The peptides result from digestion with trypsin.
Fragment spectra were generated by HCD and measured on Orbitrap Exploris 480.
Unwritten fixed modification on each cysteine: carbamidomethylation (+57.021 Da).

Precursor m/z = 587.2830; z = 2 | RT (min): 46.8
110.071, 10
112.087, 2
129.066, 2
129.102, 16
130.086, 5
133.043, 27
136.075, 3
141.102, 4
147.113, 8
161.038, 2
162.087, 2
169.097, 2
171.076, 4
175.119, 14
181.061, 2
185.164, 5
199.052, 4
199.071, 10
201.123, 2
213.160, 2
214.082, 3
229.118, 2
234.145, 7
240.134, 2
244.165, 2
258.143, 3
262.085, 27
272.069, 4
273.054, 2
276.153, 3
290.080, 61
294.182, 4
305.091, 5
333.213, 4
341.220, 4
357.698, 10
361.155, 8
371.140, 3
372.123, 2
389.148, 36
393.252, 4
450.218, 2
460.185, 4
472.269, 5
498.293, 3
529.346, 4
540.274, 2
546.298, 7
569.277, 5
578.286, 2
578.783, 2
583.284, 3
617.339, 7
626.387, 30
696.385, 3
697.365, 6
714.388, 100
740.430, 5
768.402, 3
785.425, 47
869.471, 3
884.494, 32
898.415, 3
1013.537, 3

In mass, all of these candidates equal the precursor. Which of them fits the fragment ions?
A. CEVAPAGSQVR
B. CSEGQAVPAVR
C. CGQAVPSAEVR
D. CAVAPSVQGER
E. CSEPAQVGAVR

CEVAPAGSQVR, listed as A.

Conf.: probable, 90%
Peak annotations:
175.119	y1
546.298	y5
617.339	y6
714.388	y7
357.698	y7^2
785.425	y8
884.494	y9
1013.537	y10
290.080	b2
389.148	b3
460.185	b4
697.365	y7-17
768.402	y8-17
272.069	b2-18
371.140	b3-18
133.043	a1
262.085	a2
361.155	a3
578.286	precursor-18^2
129.066	internal AG
141.102	internal AP-28
169.097	internal AP
201.123	internal EV-28
229.118	internal EV
240.134	internal APA
540.274	internal PAGSQV
112.087	R-17 immonium
578.783	precursor-18^2 M+1